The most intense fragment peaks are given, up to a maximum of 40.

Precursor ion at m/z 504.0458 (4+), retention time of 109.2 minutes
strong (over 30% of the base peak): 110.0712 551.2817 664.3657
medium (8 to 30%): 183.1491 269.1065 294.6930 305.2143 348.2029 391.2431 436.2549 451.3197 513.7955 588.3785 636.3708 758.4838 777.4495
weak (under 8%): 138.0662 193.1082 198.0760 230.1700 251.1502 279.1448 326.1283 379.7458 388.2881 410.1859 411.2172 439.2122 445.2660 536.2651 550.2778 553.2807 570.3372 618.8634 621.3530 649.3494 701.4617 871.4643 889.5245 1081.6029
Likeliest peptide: (+304.21)-MDLLPLHMGLHK(+304.21)
Reliability: 99%
Modifications: a TMTpro tag on the N-terminus and a TMTpro tag on K12
Molecular formula: C79[13C]14H155N19[15N]4O21S2
Error: -1.0 ppm
Intensity explained: 84%
Backbone bonds with an ion: 11 of 11
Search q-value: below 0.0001
Protein: Protein-glutamine gamma-glutamyltransferase 2 (TGM2, P21980)
Species: Homo sapiens
Interpreted peaks:
551.2817  b2+
110.0712  imm H
664.3657  b3+
451.3197  y1+
588.3785  y2+
513.7955  y6++
758.4838  y4+
348.2029  PLH internal
294.6930  y2++
436.2549  b1+
269.1065  HM internal
305.2143  tag ion
777.4495  b4+
636.3708  a3+
445.2660  y5++
439.2122  LHMG internal
889.5245  y5+
251.1502  LH internal
618.8634  y8++
570.3372  y7++
379.7458  y4++
649.3494  PLHMGL internal
536.2651  PLHMG internal
701.4617  y3+
326.1283  HMG internal

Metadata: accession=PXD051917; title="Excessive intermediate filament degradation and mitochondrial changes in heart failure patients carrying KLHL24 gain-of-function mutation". Sample species: Homo sapiens. Cleaved with trypsin. The peptide ions were fragmented by HCD; the mass spectrometer was Orbitrap Exploris 480.